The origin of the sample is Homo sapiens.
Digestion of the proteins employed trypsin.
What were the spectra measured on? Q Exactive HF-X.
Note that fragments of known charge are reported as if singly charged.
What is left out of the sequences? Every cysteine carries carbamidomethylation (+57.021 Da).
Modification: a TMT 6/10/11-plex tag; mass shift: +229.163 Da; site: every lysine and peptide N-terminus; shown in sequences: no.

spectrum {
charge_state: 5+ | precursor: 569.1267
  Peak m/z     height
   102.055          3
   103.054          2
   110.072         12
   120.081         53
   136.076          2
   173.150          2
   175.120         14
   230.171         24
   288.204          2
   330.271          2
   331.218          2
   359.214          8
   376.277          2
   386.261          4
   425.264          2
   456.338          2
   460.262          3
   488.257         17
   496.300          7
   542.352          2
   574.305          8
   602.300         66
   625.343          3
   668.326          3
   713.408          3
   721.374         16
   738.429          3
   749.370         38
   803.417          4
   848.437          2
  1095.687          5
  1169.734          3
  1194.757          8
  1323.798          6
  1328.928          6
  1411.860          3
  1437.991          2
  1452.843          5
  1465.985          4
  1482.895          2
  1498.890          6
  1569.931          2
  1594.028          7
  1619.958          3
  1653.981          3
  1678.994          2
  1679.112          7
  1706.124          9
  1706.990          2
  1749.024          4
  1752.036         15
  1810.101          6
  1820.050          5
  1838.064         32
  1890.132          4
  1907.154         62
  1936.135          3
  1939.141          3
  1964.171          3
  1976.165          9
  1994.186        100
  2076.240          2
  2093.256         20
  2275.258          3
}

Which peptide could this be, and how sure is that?
EENFVSPKEEVKLEAHIR
Confidence: 99%

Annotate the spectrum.
1994.186 is y13, 602.300 is b3, 1907.154 is y12, 120.081 is immonium F, 749.370 is b4, 230.171 is cleaved tag, 2093.256 is y14, 488.257 is b2, 721.374 is a4, 175.120 is y1, 110.072 is immonium H, 1976.165 is y13-H2O, 574.305 is a3, 1194.757 is y8, 359.214 is b1, 496.300 is y4, 1810.101 is y11, 1323.798 is y9, 1095.687 is y7, 1452.843 is y10, 1890.132 is y12-NH3, 625.343 is y5, 460.262 is a2, 713.408 is PKEE internal, 102.055 is immonium E, 738.429 is y6, 1169.734 is PKEEVK internal, 542.352 is SPK internal, 2076.240 is y14-NH3, 425.264 is y3, 848.437 is b5, 288.204 is y2, 331.218 is a1